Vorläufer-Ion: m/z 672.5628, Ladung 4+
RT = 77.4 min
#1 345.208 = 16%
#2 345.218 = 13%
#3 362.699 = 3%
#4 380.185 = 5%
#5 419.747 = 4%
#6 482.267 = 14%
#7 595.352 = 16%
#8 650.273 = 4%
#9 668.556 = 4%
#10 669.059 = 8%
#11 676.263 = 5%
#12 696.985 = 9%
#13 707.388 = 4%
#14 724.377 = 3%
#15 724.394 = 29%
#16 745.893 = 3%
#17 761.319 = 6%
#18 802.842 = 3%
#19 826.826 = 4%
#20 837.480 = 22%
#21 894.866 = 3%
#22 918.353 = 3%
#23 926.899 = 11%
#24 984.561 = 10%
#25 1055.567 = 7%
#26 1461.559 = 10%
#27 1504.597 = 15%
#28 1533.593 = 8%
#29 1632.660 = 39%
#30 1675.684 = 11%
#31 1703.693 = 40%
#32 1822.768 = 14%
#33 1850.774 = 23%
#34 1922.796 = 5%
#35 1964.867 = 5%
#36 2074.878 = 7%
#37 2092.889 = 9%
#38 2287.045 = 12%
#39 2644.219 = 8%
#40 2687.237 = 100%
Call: no peptide assigned
Precursor neutral mass: 2686.222 Da

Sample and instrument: Protease used: trypsin.